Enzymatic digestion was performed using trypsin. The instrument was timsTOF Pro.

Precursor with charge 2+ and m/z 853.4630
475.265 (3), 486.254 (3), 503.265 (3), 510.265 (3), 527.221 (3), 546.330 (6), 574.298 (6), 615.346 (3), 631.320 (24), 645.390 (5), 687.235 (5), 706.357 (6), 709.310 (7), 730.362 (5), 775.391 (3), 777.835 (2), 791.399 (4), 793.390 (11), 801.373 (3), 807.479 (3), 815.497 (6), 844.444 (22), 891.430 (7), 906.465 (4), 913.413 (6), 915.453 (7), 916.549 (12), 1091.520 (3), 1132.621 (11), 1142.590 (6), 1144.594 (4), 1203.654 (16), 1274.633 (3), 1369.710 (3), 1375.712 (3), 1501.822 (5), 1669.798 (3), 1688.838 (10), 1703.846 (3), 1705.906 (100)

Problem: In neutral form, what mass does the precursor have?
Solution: (m/z − 1.00728) × 2 = 1704.911 Da.

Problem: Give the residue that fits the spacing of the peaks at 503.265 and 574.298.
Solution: The two peaks differ by 71.033; this matches alanine (A), residue mass 71.037.

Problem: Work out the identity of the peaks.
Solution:
  475.265 a5
  503.265 b5
  546.330 y5
  574.298 b6
  645.390 y6
  815.497 y8
  844.444 prec-H2O 2+
  891.430 b9
  916.549 y9
  1132.621 y11
  1142.590 b12-H2O
  1203.654 y12
  1274.633 b13
  1369.710 b14-H2O
  1501.822 y15
  1705.906 prec

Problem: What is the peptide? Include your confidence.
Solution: GFGQIASETGLVNLATK (prob. 99%)